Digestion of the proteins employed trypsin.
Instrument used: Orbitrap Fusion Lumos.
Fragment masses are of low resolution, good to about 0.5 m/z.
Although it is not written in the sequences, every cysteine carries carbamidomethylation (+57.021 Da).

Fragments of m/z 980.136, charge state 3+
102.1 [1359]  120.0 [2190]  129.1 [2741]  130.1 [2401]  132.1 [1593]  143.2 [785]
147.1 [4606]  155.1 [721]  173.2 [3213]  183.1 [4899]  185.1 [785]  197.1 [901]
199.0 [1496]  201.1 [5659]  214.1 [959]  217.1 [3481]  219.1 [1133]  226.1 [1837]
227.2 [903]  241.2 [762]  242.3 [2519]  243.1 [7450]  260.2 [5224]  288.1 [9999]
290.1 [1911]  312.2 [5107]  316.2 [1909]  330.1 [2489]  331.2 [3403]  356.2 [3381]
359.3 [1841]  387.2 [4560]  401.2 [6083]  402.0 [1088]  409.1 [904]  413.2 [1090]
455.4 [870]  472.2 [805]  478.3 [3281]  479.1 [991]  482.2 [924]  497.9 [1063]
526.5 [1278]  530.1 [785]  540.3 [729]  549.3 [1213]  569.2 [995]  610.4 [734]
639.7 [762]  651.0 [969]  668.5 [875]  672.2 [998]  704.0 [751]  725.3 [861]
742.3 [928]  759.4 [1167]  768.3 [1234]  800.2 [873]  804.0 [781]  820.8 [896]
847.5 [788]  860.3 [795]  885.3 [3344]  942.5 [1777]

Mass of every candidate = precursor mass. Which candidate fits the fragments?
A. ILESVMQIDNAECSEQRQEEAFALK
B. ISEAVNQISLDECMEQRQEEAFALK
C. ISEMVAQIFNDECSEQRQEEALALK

Option B. A count of matched b and y ions gives 8 for A, 13 for B and 7 for C.

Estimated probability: 99%
Matched peaks: 147.1 is y1, 260.2 is y2, 331.2 is y3, 478.3 is y4, 549.3 is y5, 610.4 is y10 2+, 885.3 is y14 2+, 201.1 is b2, 330.1 is b3, 401.2 is b4, 742.3 is b7, 860.3 is b15 2+, 129.1 is y1-H2O, 243.1 is y2-NH3, 183.1 is b2-H2O, 312.2 is b3-H2O, 482.2 is b5-H2O, 173.2 is a2, 942.5 is y15 2+ or b9, 120.0 is Imm-F